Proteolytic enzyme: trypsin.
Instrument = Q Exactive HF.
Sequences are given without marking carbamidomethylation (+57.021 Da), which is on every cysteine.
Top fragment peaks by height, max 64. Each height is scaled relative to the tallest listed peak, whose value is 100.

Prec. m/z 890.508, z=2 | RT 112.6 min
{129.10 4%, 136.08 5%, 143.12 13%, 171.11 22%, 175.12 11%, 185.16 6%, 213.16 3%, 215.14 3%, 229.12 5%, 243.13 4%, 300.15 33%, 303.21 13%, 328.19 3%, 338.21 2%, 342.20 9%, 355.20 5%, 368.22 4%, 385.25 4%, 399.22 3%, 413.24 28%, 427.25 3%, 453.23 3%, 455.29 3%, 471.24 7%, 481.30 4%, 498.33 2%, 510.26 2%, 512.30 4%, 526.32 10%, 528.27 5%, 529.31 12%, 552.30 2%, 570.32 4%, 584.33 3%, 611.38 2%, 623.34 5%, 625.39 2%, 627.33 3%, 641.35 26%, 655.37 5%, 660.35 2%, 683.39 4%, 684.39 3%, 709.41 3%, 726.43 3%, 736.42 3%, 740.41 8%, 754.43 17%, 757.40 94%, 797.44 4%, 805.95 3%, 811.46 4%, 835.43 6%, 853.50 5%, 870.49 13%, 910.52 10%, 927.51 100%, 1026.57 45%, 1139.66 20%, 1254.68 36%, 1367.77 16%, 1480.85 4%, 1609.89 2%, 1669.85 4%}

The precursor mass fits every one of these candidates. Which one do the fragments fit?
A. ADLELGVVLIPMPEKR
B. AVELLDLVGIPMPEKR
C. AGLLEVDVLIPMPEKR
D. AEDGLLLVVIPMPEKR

It is B, AVELLDLVGIPMPEKR.

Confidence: secure, 99%
Fragment ions: y(1) at 175.12 | y(2) at 303.21 | y(4) at 529.31 | y(5) at 660.35 | y(6) at 757.40 | y(7) at 870.49 | y(8) at 927.51 | y(9) at 1026.57 | y(10) at 1139.66 | y(11) at 1254.68 | y(12) at 1367.77 | y(12)(2+) at 684.39 | y(13) at 1480.85 | y(14) at 1609.89 | b(2) at 171.11 | b(3) at 300.15 | b(4) at 413.24 | b(5) at 526.32 | b(6) at 641.35 | b(7) at 754.43 | b(8) at 853.50 | b(9) at 910.52 | b(6)-H2O at 623.34 | b(7)-H2O at 736.42 | a(2) at 143.12 | a(4) at 385.25 | a(5) at 498.33 | a(7) at 726.43 | internal LV-CO at 185.16 | internal LV at 213.16 | internal EL-CO at 215.14 | internal VE at 229.12 | internal EL at 243.13 | internal DLV at 328.19 | internal VEL at 342.20 | internal PEK at 355.20 | internal VELL at 455.29 | internal ELLD at 471.24